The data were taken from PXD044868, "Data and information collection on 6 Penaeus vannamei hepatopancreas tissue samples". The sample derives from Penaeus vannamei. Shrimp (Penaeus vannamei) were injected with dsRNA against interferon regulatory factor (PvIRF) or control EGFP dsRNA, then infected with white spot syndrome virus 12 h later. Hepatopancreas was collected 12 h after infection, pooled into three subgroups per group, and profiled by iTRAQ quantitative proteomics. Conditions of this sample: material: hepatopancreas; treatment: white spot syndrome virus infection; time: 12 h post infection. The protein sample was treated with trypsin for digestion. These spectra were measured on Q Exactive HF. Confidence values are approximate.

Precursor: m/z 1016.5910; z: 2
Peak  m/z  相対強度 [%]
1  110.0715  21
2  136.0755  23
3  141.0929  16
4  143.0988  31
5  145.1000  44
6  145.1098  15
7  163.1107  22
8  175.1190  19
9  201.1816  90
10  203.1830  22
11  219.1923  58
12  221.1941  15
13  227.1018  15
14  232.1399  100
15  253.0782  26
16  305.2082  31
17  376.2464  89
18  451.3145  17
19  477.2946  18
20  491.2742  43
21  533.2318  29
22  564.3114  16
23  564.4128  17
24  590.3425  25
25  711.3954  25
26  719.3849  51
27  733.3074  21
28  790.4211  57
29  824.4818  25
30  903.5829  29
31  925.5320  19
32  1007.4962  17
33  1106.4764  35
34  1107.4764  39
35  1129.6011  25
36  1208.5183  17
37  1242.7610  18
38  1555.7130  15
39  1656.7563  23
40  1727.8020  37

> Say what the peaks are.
{"903.5829": "y5", "1242.7610": "y8", "491.2742": "b2", "590.3425": "b3", "719.3849": "b4", "790.4211": "b5", "1129.6011": "b8"}

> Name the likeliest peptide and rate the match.
[iTRAQ8plex]-GEVEAPELPEIK[iTRAQ8plex]L - very strong

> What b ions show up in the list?
b2, b3, b4, b5 and b8.

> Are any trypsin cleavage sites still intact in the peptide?
Yes, 1: after K12.

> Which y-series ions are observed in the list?
y5 and y8.